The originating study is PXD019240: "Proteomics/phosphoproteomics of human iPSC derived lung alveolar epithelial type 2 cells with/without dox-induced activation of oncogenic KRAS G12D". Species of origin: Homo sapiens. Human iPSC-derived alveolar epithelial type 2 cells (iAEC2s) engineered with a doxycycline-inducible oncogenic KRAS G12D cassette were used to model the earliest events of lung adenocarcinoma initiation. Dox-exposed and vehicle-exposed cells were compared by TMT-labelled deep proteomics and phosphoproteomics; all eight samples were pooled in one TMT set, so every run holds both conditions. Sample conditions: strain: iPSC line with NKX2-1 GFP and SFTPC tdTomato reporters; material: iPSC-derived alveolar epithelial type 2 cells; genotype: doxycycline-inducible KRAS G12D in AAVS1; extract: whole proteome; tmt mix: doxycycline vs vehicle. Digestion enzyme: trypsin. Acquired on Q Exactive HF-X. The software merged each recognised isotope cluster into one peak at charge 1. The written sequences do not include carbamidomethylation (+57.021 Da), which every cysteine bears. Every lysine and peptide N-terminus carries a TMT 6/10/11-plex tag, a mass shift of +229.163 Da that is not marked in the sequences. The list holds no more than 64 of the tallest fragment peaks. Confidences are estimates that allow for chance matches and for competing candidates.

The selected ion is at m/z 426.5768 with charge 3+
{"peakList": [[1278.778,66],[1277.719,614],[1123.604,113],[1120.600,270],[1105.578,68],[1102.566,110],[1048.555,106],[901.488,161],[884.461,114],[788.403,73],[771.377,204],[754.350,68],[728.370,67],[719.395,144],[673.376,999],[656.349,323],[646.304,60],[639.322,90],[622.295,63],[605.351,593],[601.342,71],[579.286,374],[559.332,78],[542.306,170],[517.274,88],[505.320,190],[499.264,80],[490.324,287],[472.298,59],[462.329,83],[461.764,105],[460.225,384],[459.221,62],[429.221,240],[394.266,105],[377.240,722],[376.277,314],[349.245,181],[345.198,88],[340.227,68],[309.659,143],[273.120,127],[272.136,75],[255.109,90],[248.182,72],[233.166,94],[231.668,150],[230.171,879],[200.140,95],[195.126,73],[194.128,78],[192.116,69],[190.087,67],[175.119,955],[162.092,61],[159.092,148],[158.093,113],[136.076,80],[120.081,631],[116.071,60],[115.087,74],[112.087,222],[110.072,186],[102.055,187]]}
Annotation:
| m/z | ion |
|---|---|
| 175.119 | y1 |
| 559.332 | y4 |
| 673.376 | y5 |
| 788.403 | y6 |
| 901.488 | y7 |
| 377.240 | b1 |
| 490.324 | b2 |
| 605.351 | b3 |
| 719.395 | b4 |
| 158.093 | y1-NH3 |
| 272.136 | y2-H2O |
| 273.120 | y2-NH3 |
| 429.221 | y3-NH3 |
| 542.306 | y4-NH3 |
| 656.349 | y5-NH3 |
| 771.377 | y6-NH3 |
| 884.461 | y7-NH3 |
| 349.245 | a1 |
| 462.329 | a2 |
| 1277.719 | prec |
| 499.264 | internal-DNLR |
| 112.087 | imm R-NH3 |
| 120.081 | imm F |
| 230.171 | whole tag |
Proposed sequence: FIDNLRDR
Est. probability: 80%
Other possibilities: FLDNLRDR [15%]
These differ only by I and L, which have the same mass.